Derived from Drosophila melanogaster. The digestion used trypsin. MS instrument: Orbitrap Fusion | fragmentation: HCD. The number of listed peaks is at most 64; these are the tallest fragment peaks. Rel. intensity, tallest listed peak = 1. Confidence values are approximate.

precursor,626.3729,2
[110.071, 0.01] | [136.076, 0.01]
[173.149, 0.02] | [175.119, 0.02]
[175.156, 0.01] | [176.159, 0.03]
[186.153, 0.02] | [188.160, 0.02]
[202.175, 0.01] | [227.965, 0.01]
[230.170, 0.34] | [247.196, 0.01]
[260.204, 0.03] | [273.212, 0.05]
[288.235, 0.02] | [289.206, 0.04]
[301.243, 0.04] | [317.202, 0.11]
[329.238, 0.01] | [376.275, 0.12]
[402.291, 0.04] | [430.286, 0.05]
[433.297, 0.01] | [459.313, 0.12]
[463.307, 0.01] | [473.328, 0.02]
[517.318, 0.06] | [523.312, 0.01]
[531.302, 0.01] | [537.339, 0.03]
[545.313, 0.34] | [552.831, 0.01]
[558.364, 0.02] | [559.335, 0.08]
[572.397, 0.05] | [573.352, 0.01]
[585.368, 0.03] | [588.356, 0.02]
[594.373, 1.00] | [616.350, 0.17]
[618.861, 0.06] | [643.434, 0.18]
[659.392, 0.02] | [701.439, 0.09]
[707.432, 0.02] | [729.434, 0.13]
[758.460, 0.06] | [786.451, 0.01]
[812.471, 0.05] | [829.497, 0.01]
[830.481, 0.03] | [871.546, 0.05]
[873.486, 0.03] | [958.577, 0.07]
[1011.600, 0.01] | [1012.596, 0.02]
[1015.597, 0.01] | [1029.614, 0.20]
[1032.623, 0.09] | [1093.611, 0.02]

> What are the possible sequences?
1. (+229.16)-SLDALM(+15.99)K(+229.16) (confidence 0.99)

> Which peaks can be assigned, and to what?
| m/z | ion |
|---|---|
| 230.170 | whole tag |
| 289.206 | a1 |
| 317.202 | b1 |
| 376.275 | y1 |
| 402.291 | a2 |
| 430.286 | b2 |
| 459.313 | y2-64 |
| 517.318 | a3 |
| 523.312 | y2 |
| 545.313 | b3 |
| 572.397 | y3-64 |
| 588.356 | a4 |
| 594.373 | precursor-64^2 |
| 616.350 | b4 |
| 643.434 | y4-64 |
| 701.439 | a5 |
| 707.432 | y4 |
| 729.434 | b5 |
| 758.460 | y5-64 |
| 812.471 | b6-64 |
| 871.546 | y6-64 |

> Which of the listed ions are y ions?
y1, y2 and y4.